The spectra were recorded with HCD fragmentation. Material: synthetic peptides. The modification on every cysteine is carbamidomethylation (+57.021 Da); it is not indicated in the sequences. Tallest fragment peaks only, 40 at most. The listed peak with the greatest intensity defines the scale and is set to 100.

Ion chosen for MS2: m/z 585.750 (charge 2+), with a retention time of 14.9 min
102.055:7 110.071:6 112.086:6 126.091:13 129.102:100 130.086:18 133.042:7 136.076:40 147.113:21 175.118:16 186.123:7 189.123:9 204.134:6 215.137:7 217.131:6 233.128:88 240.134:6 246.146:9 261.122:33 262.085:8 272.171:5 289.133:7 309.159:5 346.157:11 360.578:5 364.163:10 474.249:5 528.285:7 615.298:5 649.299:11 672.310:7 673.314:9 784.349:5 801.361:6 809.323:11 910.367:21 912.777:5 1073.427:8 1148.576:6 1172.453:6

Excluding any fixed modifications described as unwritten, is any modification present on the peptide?
No, none to report.

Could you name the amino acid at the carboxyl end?
Lysine, written K.

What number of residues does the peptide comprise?
9 residues in total.

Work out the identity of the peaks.
y1	147.11
y2	204.13
y3	364.16
y7	910.37
y8	1073.43
b2	261.12
y1-H2O	129.10
y1-NH3	130.09
y2-H2O	186.12
y4-H2O	474.25
a2	233.13
int(KC)	289.13
imm(E)	102.06
imm(C(cam))	133.04
imm(Y)	136.08

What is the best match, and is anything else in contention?
PYECEKCGK - 99%

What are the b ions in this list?
b2.